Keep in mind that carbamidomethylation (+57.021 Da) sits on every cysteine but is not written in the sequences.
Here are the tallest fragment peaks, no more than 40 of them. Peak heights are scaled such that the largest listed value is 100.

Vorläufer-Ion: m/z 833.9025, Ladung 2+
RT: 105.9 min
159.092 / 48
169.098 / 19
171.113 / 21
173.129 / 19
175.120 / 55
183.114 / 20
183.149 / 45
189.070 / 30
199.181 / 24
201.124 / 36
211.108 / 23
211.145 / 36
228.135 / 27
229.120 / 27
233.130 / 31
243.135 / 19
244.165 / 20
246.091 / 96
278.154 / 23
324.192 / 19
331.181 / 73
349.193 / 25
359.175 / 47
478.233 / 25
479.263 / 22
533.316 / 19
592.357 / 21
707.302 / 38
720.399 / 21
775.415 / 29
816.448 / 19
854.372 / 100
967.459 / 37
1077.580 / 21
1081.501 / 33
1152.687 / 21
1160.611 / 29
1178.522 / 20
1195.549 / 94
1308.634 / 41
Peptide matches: {"GMGLINNIFNDEAMK": 0.99}
Modified residues: none
Elemental formula: C71H115N19O23S2
Precursor mass error: +3.0 ppm
Matched intensity: 53%
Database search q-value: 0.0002
Measured neutral mass: 1665.790 Da
Order taken from the database: G1-M2, N10-D11, M14-K15
Assigned peaks:
854.37,y_7
246.09,b_3
1195.55,y_10
331.18,y_3-H2O
359.18,b_4
1308.63,y_11
707.30,y_6
967.46,y_8
1081.50,y_9
189.07,b_2
228.14,int IN
349.19,y_3
478.23,y_4
278.15,y_2
171.11,int GL
1178.52,y_10-NH3

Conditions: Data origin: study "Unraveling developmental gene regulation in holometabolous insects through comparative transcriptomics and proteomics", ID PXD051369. The sample was obtained from Bombyx mori. The sample: material: whole animal; time: pupa, day 3 post-pupation; stage: pupa. Proteins were digested with trypsin. Instrument and fragmentation method: Orbitrap Exploris 480, HCD.